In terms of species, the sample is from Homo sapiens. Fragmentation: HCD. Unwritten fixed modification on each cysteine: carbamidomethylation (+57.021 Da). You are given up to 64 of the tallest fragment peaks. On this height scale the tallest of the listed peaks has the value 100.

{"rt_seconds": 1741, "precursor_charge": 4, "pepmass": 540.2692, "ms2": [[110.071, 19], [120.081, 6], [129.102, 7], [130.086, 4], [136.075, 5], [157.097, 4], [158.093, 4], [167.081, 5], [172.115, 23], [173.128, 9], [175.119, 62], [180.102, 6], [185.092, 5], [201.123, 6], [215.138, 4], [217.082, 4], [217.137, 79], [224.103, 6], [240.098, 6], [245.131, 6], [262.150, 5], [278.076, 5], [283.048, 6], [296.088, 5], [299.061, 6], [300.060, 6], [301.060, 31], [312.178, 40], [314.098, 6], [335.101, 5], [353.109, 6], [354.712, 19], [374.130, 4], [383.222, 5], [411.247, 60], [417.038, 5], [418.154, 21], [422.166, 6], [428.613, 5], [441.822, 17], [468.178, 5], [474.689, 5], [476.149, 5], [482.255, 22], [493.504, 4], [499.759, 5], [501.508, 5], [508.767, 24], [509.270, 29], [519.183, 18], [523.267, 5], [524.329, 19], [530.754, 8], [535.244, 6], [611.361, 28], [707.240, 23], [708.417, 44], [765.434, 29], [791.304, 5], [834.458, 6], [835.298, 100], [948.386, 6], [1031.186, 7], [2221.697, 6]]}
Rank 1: [Carbamyl]-MWISKPEYDEAGPSIVHR (confidence 90%)
Modified residues: carbamylation on the N-terminus; Chemical formula: C96H144N26O29S; Monoisotopic mass: 2157.0313 Da; Bond coverage: 7 of 17; Species: Homo sapiens
Annotation: H immonium 110.071, Y immonium 136.075, y(1)-NH3 158.093, y(1) 175.119, y(2) 312.178, y(6)++ 354.712, y(7)++ 383.222, y(3) 411.247, y(4) 524.329, b(8)-H2O++ 530.754, y(5) 611.361, y(6) 708.417, y(7) 765.434